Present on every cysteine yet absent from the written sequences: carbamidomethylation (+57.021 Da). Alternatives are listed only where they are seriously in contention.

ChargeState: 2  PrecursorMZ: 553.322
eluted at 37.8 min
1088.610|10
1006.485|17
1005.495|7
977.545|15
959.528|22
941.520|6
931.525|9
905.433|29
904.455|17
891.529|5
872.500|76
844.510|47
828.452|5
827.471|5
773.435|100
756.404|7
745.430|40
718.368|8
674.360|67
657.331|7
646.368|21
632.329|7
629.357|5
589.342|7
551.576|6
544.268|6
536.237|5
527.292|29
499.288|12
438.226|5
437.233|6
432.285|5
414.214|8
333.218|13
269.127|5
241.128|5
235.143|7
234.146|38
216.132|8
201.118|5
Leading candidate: REQLFVVSK, secure, 99%
Mods: none
Chemical formula: C50H84N14O14
Calculated mass: 1104.6291 Da
Intensity explained: 67%
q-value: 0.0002
Stretches of unproven order: R1-Q3
Ion assignments: 216.132 y2-H2O, 234.146 y2, 269.127 b2-NH3, 333.218 y3, 414.214 b3, 432.285 y4, 527.292 b4, 646.368 a5, 657.331 b5-NH3, 674.360 b5, 756.404 b6-NH3, 773.435 b6, 844.510 a7, 872.500 b7, 931.525 y8-H2O, 941.520 b8-H2O, 959.528 b8

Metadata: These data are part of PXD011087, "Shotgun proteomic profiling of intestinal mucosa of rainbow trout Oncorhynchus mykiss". Material from Oncorhynchus mykiss was analysed. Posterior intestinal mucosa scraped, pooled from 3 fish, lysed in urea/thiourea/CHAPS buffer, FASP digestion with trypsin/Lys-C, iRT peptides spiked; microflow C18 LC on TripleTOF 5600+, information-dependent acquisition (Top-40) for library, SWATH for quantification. Recorded for this sample: material: posterior intestinal mucosa; treatment: Yersinia ruckeri biotype 2 (A7959-11) bath exposure; time: 3 days post exposure; extract: FASP tryptic digest. The proteins underwent trypsin digestion. Measured on TripleTOF 5600.